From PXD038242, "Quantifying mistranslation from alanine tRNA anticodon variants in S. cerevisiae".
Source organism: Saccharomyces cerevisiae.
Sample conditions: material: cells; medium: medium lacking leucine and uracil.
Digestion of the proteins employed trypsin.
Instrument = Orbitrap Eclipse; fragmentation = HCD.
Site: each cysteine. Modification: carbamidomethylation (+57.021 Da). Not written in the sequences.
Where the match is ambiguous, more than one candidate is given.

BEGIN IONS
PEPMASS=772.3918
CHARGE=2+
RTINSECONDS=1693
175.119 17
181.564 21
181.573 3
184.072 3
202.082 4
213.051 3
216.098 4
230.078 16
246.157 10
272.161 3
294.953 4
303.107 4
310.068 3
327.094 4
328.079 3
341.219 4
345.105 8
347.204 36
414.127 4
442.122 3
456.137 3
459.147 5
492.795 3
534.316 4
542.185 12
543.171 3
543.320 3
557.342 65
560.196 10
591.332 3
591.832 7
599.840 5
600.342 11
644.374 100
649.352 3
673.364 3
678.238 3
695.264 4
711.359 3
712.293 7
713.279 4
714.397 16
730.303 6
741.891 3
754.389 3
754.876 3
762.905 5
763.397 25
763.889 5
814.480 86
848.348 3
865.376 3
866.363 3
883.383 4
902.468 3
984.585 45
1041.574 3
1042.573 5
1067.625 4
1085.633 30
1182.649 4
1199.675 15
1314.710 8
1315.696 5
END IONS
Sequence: NDDNTK[Acetyl]K[Acetyl]SPITAR, 0.90
Chemical formula: C63H106N20O25 | Theoretical neutral mass: 1542.7638 Da | Explained intensity: 79% | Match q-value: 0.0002 | Source protein: DNA replication licensing factor MCM3 (MCM3, P24279) | Protein positions: 688-700 | Organism: Saccharomyces cerevisiae | Precursor neutral mass: 1542.769 Da | Stretches of unproven order: N1-D2, P9-I10
Peak assignments: y1 = 175.12, a2 = 202.08, b2-NH3 = 213.05, internal NT = 216.10, b2 = 230.08, y2 = 246.16, internal TK[Acetyl] = 272.16, b3-H2O = 327.09, b3-NH3 = 328.08, internal K[Acetyl]K[Acetyl] = 341.22, b3 = 345.11, y3 = 347.20, b4-NH3 = 442.12, b4 = 459.15, y8^2 = 492.80, y9-H2O^2 = 534.32, b5-H2O = 542.19, b5-NH3 = 543.17, y9^2 = 543.32, y5 = 557.34, b5 = 560.20, y10-H2O^2 = 591.33, y10-NH3^2 = 591.83, y10^2 = 600.34, y6 = 644.37, b6-H2O = 712.29, b6-NH3 = 713.28, b6 = 730.30, y7 = 814.48, b7-NH3 = 883.38, y8 = 984.59, y9-H2O = 1067.63, y9 = 1085.63, y10-NH3 = 1182.65, y10 = 1199.68, y11 = 1314.71